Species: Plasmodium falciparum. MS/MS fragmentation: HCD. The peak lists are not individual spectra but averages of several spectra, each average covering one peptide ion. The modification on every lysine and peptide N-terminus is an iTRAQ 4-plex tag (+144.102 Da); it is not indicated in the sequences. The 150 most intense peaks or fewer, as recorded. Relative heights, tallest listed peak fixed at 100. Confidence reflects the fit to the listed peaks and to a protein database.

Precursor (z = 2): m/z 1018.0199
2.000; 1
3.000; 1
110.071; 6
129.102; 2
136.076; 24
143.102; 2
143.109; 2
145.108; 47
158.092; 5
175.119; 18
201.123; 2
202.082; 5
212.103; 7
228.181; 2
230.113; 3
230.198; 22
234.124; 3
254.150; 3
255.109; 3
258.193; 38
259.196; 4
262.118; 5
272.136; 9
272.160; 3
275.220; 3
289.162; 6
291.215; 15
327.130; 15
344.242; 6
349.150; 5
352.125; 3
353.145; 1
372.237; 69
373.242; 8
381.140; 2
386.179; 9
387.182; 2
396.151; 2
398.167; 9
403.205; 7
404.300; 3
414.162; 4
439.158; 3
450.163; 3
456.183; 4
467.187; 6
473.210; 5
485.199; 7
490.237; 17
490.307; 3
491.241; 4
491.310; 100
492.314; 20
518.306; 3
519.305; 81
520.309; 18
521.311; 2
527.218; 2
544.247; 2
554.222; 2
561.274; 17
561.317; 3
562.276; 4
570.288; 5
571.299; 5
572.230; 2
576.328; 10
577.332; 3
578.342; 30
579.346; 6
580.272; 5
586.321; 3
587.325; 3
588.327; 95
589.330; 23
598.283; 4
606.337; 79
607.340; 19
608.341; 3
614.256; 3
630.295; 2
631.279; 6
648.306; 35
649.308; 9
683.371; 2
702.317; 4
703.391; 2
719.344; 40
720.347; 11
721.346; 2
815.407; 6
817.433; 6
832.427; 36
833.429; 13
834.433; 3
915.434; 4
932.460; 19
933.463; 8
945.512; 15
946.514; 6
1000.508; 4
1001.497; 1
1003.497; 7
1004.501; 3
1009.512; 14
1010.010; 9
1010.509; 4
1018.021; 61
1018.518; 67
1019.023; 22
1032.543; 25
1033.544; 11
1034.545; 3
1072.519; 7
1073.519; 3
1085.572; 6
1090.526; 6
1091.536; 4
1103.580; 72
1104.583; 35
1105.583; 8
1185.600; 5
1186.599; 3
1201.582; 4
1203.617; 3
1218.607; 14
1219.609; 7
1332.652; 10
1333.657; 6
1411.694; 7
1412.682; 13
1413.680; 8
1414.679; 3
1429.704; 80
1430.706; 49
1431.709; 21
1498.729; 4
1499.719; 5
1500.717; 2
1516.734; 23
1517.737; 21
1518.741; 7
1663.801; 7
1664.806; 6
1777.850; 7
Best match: LNFSPNDASILASASNNR
Probability: 0.99
Alternative assignments: none
Chemical formula: C83[13C]3H139N26[15N]O30 | Calculated monoisotopic mass: 2034.0252 Da | Share of listed intensity explained: 92% | Order taken from the database: none
Peak labels: [(175.12, "y1"), (289.16, "y2"), (403.21, "y3"), (490.24, "y4"), (561.27, "y5"), (648.31, "y6"), (719.34, "y7"), (832.43, "y8"), (945.51, "y9"), (1032.54, "y10"), (1103.58, "y11"), (1218.61, "y12"), (1332.65, "y13"), (1429.70, "y14"), (1516.73, "y15"), (1663.80, "y16"), (1777.85, "y17"), (258.19, "b1"), (372.24, "b2"), (519.31, "b3"), (606.34, "b4"), (703.39, "b5"), (817.43, "b6"), (932.46, "b7"), (1003.50, "b8"), (1090.53, "b9"), (1203.62, "b10"), (158.09, "y1-NH3"), (272.14, "y2-NH3"), (386.18, "y3-NH3"), (473.21, "y4-NH3"), (544.25, "y5-NH3"), (630.30, "y6-H2O"), (631.28, "y6-NH3"), (702.32, "y7-NH3"), (815.41, "y8-NH3"), (1085.57, "y11-H2O"), (1201.58, "y12-NH3"), (1411.69, "y14-H2O"), (1412.68, "y14-NH3"), (1498.73, "y15-H2O"), (1499.72, "y15-NH3"), (588.33, "b4-H2O"), (915.43, "b7-NH3"), (1072.52, "b9-H2O"), (1185.60, "b10-H2O"), (230.20, "a1"), (344.24, "a2"), (491.31, "a3"), (578.34, "a4"), (1009.51, "parent-NH3 2+"), (1018.02, "parent 2+"), (201.12, "int SI"), (202.08, "int SN"), (212.10, "int PN"), (230.11, "int ASA"), (234.12, "int NF-CO"), (254.15, "int ASI-H2O"), (262.12, "int NF"), (272.16, "int ASI"), (327.13, "int PND"), (349.15, "int NFS"), (387.18, "int DASI"), (398.17, "int PNDA"), (414.16, "int SPND"), (485.20, "int PNDAS"), (598.28, "int PNDASI"), (145.11, "tag ion"), (259.20, "b1 iso1"), (373.24, "b2 iso1"), (491.24, "y4 iso1"), (492.31, "a3 iso1"), (520.31, "b3 iso1"), (521.31, "b3 iso2"), (562.28, "y5 iso1"), (579.35, "a4 iso1"), (589.33, "b4-H2O iso1"), (607.34, "b4 iso1"), (608.34, "b4 iso2"), (649.31, "y6 iso1"), (720.35, "y7 iso1"), (721.35, "y7 iso2"), (833.43, "y8 iso1"), (834.43, "y8 iso2"), (933.46, "b7 iso1"), (946.51, "y9 iso1"), (1004.50, "b8 iso1"), (1010.01, "parent-NH3 2+ iso1"), (1010.51, "parent-NH3 2+ iso2"), (1018.52, "parent 2+ iso1"), (1019.02, "parent 2+ iso2"), (1033.54, "y10 iso1"), (1034.55, "y10 iso2"), (1073.52, "b9-H2O iso1"), (1091.54, "b9 iso1"), (1104.58, "y11 iso1"), (1105.58, "y11 iso2"), (1186.60, "b10-H2O iso1"), (1219.61, "y12 iso1"), (1333.66, "y13 iso1"), (1413.68, "y14-NH3 iso1"), (1414.68, "y14-NH3 iso2"), (1430.71, "y14 iso1"), (1431.71, "y14 iso2"), (1500.72, "y15-NH3 iso1"), (1517.74, "y15 iso1"), (1518.74, "y15 iso2"), (1664.81, "y16 iso1")]